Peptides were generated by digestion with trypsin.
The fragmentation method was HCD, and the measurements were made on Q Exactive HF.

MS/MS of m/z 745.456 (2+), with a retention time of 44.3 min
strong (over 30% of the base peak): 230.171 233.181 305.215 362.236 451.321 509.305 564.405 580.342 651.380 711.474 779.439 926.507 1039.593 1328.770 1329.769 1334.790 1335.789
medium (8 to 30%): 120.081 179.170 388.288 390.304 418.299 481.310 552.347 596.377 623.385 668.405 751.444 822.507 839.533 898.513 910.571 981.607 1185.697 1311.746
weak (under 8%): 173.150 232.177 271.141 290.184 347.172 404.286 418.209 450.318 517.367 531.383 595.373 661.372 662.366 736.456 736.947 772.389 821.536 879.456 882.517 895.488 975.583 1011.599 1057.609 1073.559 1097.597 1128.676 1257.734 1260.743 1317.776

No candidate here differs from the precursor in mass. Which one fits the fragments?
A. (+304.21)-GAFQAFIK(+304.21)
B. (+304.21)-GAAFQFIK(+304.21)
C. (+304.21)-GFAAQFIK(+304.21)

Selected: C, (+304.21)-GFAAQFIK(+304.21). Counting the matched b and y ions gives 10 for A, 10 for B and 14 for C.

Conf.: 99%
Marked peaks:
y1 451.321
y2 564.405
y3 711.474
y4 839.533
y5 910.571
y6 981.607
y7 1128.676
b1 362.236
b2 509.305
b3 580.342
b4 651.380
b5 779.439
b6 926.507
b7 1039.593
y4-NH3 822.507
a2 481.310
a3 552.347
a4 623.385
a5 751.444
a6 898.513
a7 1011.599
parent-H2O^2 736.456
parent-NH3^2 736.947
internal-AAQ 271.141
internal-AQF 347.172
internal-FAAQ 418.209
imm F 120.081
tag ion 305.215